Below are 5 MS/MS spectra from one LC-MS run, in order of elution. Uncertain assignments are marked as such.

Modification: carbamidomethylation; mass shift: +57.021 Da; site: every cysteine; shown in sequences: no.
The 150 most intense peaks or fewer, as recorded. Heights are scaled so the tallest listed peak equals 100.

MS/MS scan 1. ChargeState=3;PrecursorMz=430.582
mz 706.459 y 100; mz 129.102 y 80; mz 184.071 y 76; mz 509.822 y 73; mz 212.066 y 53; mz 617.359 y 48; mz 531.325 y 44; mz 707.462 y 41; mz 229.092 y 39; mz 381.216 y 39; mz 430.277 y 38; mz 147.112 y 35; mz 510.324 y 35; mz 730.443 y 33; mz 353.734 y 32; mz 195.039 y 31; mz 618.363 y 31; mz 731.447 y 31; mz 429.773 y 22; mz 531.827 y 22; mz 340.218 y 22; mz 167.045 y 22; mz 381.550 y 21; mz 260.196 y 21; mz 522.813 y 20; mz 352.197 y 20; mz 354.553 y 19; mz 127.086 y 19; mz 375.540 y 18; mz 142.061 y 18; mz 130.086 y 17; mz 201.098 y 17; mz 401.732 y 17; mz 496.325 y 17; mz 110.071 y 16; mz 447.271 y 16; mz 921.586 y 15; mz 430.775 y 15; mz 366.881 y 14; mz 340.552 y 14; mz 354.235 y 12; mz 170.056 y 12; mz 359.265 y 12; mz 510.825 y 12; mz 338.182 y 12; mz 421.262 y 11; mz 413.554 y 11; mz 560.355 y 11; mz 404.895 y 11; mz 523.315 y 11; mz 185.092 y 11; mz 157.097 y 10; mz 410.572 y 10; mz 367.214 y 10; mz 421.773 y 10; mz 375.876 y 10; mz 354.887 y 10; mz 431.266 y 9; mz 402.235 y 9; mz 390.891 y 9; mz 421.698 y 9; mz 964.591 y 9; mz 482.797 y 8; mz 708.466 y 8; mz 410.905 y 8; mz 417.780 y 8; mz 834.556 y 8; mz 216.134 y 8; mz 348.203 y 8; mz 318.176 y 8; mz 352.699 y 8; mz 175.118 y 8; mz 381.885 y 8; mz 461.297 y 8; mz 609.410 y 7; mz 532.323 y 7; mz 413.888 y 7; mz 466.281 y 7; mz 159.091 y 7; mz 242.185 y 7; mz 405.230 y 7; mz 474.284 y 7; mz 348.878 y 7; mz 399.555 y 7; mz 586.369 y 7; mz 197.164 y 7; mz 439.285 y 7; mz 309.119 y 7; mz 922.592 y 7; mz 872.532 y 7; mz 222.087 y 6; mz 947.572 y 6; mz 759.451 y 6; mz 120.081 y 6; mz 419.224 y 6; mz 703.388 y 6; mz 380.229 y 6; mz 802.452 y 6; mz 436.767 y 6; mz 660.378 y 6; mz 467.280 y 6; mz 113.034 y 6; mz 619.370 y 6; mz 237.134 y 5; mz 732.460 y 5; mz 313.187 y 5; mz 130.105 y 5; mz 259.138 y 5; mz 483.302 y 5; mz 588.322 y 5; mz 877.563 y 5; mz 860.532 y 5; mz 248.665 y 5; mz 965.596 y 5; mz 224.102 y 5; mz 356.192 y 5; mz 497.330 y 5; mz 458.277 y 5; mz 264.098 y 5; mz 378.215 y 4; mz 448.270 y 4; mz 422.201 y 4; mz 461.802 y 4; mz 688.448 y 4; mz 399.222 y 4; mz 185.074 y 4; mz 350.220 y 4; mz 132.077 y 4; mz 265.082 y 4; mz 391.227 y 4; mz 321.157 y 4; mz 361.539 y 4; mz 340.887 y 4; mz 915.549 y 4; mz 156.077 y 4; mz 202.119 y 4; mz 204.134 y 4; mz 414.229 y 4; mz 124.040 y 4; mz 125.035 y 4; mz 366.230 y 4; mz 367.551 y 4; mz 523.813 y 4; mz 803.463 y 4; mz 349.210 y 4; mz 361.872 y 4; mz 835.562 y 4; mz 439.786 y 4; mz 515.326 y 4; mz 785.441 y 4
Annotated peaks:
m/z 147.11: y1
m/z 260.20: y2
m/z 359.27: y3
m/z 496.33: y4
m/z 248.67: y4 2+
m/z 609.41: y5
m/z 706.46: y6
m/z 353.73: y6 2+
m/z 877.56: y7
m/z 439.29: y7 2+
m/z 964.59: y8
m/z 482.80: y8 2+
m/z 531.33: y9 2+
m/z 354.55: y9 3+
m/z 229.09: b2
m/z 129.10: y1-H2O
m/z 130.09: y1-NH3
m/z 242.19: y2-H2O
m/z 860.53: y7-NH3
m/z 947.57: y8-NH3
m/z 474.28: y8-NH3 2+
m/z 522.81: y9-NH3 2+
m/z 212.07: b2-NH3
m/z 309.12: b3-NH3
m/z 201.10: a2
m/z 338.18: PSK(carb)-H2O internal
m/z 348.20: PLH internal
m/z 350.22: LHV internal
m/z 356.19: PSK(carb) internal
m/z 447.27: PLHV internal
m/z 560.36: PLHVI internal
m/z 703.39: PSK(carb)PLH internal
m/z 110.07: imm. H
m/z 130.11: y1-H2O iso1
m/z 354.24: y6 2+ iso1
m/z 354.89: y9 3+ iso1
m/z 439.79: y7 2+ iso1
m/z 448.27: PLHV internal iso1
m/z 483.30: y8 2+ iso1
m/z 497.33: y4 iso1
m/z 523.32: y9-NH3 2+ iso1
m/z 523.81: y9-NH3 2+ iso2
m/z 531.83: y9 2+ iso1
m/z 707.46: y6 iso1
m/z 708.47: y6 iso2
m/z 965.60: y8 iso1
Peptide: NNPSK(carb)PLHVIK
Reliability: 0.85
Lower-ranked matches: n/a
Modified residues: carbamylation on K5 | Backbone bonds with an ion: 9 of 10 | Order taken from the database: none

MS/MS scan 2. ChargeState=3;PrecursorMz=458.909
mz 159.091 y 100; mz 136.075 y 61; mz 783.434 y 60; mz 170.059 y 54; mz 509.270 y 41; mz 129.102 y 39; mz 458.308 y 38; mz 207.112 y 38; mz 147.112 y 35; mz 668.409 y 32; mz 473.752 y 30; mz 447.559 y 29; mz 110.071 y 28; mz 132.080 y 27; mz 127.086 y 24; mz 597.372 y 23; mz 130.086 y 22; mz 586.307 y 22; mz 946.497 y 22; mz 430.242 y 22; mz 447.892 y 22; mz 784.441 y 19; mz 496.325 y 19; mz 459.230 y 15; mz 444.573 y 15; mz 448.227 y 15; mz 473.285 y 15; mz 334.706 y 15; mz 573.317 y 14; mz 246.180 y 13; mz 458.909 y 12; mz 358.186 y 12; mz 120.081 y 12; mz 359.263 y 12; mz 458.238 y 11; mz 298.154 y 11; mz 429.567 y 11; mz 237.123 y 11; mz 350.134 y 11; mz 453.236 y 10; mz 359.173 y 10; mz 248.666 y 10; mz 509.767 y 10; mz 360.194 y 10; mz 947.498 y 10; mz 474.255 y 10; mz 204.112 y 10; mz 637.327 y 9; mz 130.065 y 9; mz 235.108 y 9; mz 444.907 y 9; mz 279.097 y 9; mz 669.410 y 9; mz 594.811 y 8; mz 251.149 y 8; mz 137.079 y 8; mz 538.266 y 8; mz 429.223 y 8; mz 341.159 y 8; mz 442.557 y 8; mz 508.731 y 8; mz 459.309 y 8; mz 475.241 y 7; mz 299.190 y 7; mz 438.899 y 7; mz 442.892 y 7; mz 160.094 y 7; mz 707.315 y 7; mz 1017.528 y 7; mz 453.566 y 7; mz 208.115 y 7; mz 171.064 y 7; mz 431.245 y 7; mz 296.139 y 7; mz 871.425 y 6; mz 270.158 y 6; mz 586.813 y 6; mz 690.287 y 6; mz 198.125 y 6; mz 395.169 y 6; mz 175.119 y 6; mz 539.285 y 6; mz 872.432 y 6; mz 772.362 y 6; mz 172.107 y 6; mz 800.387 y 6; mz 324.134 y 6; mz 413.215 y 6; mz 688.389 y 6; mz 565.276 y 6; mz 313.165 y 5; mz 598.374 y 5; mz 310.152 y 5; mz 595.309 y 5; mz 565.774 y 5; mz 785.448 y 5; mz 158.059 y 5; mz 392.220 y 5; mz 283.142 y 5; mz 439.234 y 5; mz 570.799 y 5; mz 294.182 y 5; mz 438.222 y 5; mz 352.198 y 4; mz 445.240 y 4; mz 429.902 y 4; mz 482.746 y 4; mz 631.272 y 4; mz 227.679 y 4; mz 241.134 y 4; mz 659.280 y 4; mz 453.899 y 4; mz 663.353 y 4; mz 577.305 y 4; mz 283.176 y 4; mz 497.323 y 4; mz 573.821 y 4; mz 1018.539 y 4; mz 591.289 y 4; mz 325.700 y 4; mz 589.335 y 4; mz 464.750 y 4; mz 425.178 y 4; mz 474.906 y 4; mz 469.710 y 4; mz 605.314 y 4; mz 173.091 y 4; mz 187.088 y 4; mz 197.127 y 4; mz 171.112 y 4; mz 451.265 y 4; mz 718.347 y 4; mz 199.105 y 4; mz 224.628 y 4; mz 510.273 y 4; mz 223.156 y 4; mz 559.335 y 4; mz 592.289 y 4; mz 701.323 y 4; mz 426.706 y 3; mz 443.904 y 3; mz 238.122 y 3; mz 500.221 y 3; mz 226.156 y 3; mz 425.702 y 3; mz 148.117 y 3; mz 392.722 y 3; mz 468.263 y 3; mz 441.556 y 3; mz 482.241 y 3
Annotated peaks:
m/z 147.11: y1
m/z 246.18: y2
m/z 359.26: y3
m/z 496.33: y4
m/z 248.67: y4 2+
m/z 597.37: y5
m/z 299.19: y5 2+
m/z 668.41: y6
m/z 334.71: y6 2+
m/z 783.43: y7
m/z 392.22: y7 2+
m/z 946.50: y8
m/z 473.75: y8 2+
m/z 1017.53: y9
m/z 509.27: y9 2+
m/z 358.19: b2
m/z 429.22: b3
m/z 707.32: b5
m/z 508.73: b8 2+
m/z 565.28: b9 2+
m/z 129.10: y1-H2O
m/z 130.09: y1-NH3
m/z 325.70: y6-H2O 2+
m/z 464.75: y8-H2O 2+
m/z 586.31: y10-NH3 2+
m/z 341.16: b2-NH3
m/z 690.29: b5-NH3
m/z 500.22: b8-NH3 2+
m/z 453.24: p-NH3 3+
m/z 458.91: p 3+
m/z 173.09: AT internal
m/z 207.11: AY-CO internal
m/z 223.16: HL-CO internal
m/z 235.11: AY internal
m/z 251.15: HL internal
m/z 279.10: YD internal
m/z 310.15: ATH internal
m/z 350.13: AYD internal
m/z 352.20: THL internal
m/z 425.18: DATH internal
m/z 451.27: THLV internal
m/z 110.07: imm. H
m/z 136.08: imm. Y
m/z 159.09: imm. W
m/z 137.08: imm. Y iso1
m/z 148.12: y1 iso1
m/z 160.09: imm. W iso1
m/z 208.12: AY-CO internal iso1
m/z 392.72: y7 2+ iso1
m/z 453.57: p-NH3 3+ iso1
m/z 453.90: p-NH3 3+ iso2
m/z 474.26: y8 2+ iso1
m/z 509.77: y9 2+ iso1
m/z 510.27: y9 2+ iso2
m/z 565.77: b9 2+ iso1
m/z 586.81: y10-NH3 2+ iso1
m/z 598.37: y5 iso1
m/z 669.41: y6 iso1
m/z 784.44: y7 iso1
m/z 785.45: y7 iso2
m/z 947.50: y8 iso1
m/z 1018.54: y9 iso1
Peptide: WK(carb)AYDATHLVK
Reliability: 0.75
Lower-ranked matches: (carb)-WKAYDATHLVK 0.15

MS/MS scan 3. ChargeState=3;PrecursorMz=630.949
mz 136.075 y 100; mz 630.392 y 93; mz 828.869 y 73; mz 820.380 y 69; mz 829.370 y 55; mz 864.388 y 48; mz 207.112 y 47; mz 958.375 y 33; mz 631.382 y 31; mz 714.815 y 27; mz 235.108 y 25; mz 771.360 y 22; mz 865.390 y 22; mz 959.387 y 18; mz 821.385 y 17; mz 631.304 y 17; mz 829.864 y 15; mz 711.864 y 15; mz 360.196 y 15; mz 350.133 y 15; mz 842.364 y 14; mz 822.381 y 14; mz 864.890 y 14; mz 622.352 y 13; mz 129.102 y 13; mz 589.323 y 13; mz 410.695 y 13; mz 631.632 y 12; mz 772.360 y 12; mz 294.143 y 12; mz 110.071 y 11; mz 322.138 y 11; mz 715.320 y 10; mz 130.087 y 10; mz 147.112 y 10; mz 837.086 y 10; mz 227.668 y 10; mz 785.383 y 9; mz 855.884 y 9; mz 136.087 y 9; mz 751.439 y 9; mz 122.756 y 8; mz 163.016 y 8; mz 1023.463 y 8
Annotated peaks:
m/z 147.11: y1
m/z 820.38: y7
m/z 410.70: y7 2+
m/z 714.82: y12 2+
m/z 771.36: y13 2+
m/z 828.87: y14 2+
m/z 864.39: y15 2+
m/z 235.11: b2
m/z 350.13: b3
m/z 958.38: b8
m/z 129.10: y1-H2O
m/z 130.09: y1-NH3
m/z 207.11: a2
m/z 322.14: a3
m/z 136.08: imm. Y
m/z 715.32: y12 2+ iso1
m/z 821.39: y7 iso1
m/z 822.38: y7 iso2
m/z 829.37: y14 2+ iso1
m/z 829.86: y14 2+ iso2
m/z 864.89: y15 2+ iso1
m/z 865.39: y15 2+ iso2
Peptide: YADLTEDQLPSCESLK + a sodium ion in place of a proton (+21.982 Da) (site open)
Reliability: 0.40
Lower-ranked matches: n/a

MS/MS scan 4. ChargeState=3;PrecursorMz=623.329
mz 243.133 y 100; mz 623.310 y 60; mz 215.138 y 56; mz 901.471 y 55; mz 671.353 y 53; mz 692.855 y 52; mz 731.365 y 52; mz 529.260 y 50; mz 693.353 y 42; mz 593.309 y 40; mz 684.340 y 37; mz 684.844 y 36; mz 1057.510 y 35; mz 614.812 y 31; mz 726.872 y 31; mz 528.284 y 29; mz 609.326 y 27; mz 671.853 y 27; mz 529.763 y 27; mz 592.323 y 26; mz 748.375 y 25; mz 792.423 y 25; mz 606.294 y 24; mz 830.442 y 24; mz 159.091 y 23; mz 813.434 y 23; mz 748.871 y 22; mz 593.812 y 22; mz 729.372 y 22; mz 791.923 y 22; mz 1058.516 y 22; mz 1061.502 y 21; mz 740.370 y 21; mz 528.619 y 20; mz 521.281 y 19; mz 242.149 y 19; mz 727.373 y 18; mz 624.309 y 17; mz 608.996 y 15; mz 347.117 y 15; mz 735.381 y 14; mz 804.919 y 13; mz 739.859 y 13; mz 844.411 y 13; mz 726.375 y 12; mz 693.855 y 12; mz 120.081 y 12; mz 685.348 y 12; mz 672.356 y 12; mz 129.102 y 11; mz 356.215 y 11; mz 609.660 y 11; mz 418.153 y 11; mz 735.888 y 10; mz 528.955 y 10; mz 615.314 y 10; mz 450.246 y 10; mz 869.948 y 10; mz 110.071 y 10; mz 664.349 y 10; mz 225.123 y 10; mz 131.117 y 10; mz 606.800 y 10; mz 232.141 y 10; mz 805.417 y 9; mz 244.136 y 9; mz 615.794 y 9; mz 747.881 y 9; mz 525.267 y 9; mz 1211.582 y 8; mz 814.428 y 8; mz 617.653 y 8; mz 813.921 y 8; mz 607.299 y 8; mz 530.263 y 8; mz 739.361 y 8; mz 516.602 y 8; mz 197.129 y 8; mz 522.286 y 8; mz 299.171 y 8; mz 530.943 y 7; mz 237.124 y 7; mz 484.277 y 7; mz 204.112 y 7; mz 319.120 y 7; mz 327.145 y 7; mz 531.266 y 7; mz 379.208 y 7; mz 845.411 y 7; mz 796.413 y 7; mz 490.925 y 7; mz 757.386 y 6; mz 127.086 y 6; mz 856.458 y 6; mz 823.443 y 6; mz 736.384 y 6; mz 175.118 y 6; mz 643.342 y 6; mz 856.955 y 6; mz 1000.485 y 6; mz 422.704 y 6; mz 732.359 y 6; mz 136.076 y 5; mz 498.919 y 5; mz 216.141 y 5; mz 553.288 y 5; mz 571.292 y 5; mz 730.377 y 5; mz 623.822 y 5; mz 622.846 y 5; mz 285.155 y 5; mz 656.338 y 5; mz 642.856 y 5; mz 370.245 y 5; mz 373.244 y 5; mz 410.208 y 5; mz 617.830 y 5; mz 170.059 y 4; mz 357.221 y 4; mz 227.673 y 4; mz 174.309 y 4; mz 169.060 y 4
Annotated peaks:
m/z 175.12: y1
m/z 232.14: y2
m/z 379.21: y3
m/z 450.25: y4
m/z 521.28: y5
m/z 592.32: y6
m/z 729.37: y7
m/z 844.41: y8
m/z 422.70: y8 2+
m/z 1000.49: y10
m/z 1057.51: y11
m/z 529.26: y11 2+
m/z 614.81: y12 2+
m/z 664.35: y13 2+
m/z 692.86: y14 2+
m/z 813.43: y16 2+
m/z 243.13: b2
m/z 356.22: b3
m/z 484.28: b4
m/z 1211.58: y12-NH3
m/z 606.29: y12-NH3 2+
m/z 684.34: y14-NH3 2+
m/z 747.88: y15-H2O 2+
m/z 748.38: y15-NH3 2+
m/z 804.92: y16-NH3 2+
m/z 225.12: b2-H2O
m/z 215.14: a2
m/z 617.65: p-NH3 3+
m/z 242.15: LQ internal
m/z 285.16: QGV internal
m/z 299.17: LQG internal
m/z 110.07: imm. H
m/z 120.08: imm. F
m/z 216.14: a2 iso1
m/z 244.14: b2 iso1
m/z 357.22: b3 iso1
m/z 522.29: y5 iso1
m/z 529.76: y11 2+ iso1
m/z 530.26: y11 2+ iso2
m/z 606.80: y12-NH3 2+ iso1
m/z 607.30: y12-NH3 2+ iso2
m/z 615.31: y12 2+ iso1
m/z 684.84: y14-NH3 2+ iso1
m/z 685.35: y14-NH3 2+ iso2
m/z 693.35: y14 2+ iso1
m/z 693.86: y14 2+ iso2
m/z 730.38: y7 iso1
m/z 748.87: y15-NH3 2+ iso1
m/z 805.42: y16-NH3 2+ iso1
m/z 845.41: y8 iso1
m/z 1058.52: y11 iso1
Peptide: LELQGVK(carb)GGVDHAAAFGR
Reliability: 0.90
Lower-ranked matches: n/a
Modified residues: carbamylation on K7 | Backbone bonds with an ion: 15 of 17 | Order taken from the database: L1-E2, G9-V10

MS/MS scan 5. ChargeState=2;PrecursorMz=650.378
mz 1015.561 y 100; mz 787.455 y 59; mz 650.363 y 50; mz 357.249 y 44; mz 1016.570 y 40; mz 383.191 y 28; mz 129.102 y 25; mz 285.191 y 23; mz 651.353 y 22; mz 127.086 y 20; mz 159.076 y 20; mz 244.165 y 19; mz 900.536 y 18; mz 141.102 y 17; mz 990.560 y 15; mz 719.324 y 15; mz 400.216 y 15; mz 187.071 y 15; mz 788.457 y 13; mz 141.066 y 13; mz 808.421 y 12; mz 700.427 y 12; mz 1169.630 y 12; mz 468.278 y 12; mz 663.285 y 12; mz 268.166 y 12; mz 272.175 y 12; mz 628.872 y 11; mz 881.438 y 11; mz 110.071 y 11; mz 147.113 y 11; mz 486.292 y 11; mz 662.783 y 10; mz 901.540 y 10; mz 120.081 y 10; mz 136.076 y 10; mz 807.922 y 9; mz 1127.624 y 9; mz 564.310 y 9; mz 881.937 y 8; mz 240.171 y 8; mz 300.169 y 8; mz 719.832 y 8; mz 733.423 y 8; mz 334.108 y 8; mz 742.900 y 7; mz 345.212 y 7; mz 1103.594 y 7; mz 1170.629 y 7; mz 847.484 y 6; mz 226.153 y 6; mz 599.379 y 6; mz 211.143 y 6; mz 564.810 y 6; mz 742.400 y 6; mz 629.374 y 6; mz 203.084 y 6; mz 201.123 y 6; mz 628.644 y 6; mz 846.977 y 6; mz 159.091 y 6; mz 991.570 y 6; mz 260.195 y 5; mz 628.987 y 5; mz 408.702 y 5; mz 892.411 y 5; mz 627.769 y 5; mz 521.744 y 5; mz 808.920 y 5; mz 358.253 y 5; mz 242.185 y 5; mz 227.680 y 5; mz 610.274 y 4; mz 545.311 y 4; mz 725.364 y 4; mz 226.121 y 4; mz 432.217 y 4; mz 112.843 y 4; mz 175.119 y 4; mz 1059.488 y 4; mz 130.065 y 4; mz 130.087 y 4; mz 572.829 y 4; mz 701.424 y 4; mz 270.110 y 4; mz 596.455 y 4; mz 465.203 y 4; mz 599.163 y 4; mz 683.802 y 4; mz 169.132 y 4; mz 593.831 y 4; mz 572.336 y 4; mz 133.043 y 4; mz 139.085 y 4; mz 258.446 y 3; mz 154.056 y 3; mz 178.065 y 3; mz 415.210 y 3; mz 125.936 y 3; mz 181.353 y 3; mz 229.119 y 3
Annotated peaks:
m/z 147.11: y1
m/z 260.20: y2
m/z 357.25: y3
m/z 486.29: y4
m/z 599.38: y5
m/z 700.43: y6
m/z 787.46: y7
m/z 900.54: y8
m/z 1015.56: y9
m/z 593.83: y10 2+
m/z 285.19: b2
m/z 400.22: b3
m/z 129.10: y1-H2O
m/z 130.09: y1-NH3
m/z 242.19: y2-H2O
m/z 468.28: y4-H2O
m/z 1169.63: y10-NH3
m/z 268.17: b2-NH3
m/z 383.19: b3-NH3
m/z 201.12: LS internal
m/z 211.14: PL internal
m/z 229.12: DL internal
m/z 358.25: y3 iso1
m/z 701.42: y6 iso1
m/z 788.46: y7 iso1
m/z 901.54: y8 iso1
m/z 1016.57: y9 iso1
m/z 1170.63: y10-NH3 iso1
Peptide: IK(carb)DLSTIEPLK
Reliability: 0.45
Lower-ranked matches: LK(carb)DISTLEPLK 0.45

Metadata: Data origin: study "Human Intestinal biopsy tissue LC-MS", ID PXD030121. Species sampled: Homo sapiens. The sample: material: colon biopsy tissue; clinical group: severe ulcerative colitis; treatment: none (no infliximab history). The proteins were cleaved with trypsin. Acquired on Orbitrap Exploris 480 with HCD.